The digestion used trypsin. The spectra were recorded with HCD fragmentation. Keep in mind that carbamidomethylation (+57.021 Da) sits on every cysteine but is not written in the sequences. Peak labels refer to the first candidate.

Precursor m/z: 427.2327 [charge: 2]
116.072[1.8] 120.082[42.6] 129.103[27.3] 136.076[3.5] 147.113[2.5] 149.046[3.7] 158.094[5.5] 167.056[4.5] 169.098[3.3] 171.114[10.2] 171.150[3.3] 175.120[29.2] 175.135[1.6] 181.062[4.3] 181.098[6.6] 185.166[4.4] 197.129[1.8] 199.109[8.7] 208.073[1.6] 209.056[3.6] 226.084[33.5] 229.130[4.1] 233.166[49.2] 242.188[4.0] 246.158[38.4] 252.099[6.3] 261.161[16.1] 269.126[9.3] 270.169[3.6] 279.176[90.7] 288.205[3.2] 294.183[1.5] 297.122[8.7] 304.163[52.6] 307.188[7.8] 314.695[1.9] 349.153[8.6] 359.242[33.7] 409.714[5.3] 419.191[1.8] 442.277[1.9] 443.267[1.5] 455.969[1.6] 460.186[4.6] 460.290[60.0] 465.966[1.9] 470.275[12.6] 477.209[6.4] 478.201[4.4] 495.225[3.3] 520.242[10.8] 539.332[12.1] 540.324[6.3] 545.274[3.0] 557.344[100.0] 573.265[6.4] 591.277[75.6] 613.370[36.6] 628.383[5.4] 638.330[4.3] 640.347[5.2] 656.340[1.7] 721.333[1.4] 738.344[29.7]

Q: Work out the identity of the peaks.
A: {"557.344": "y_5", "279.176": "y_5++", "591.277": "b_6-NH3", "460.290": "y_4", "246.158": "y_2", "359.242": "y_3", "226.084": "b_2", "175.120": "y_1", "539.332": "y_5-H2O", "171.114": "PT-CO internal", "269.126": "a_3", "199.109": "PT internal", "297.122": "b_3", "181.098": "PT-H2O internal", "477.209": "b_5-H2O", "158.094": "y_1-NH3", "628.383": "y_6", "478.201": "b_5-NH3", "229.130": "y_2-NH3", "270.169": "y_5-H2O++", "209.056": "b_2-NH3", "495.225": "b_5", "169.098": "AP internal", "442.277": "y_4-H2O", "314.695": "y_6++", "208.073": "b_2-H2O", "443.267": "y_4-NH3"}

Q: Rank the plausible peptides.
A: [Gln->pyro-Glu]-QNAPTLAR (confidence 99%)

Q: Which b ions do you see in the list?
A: b2, b3 and b5.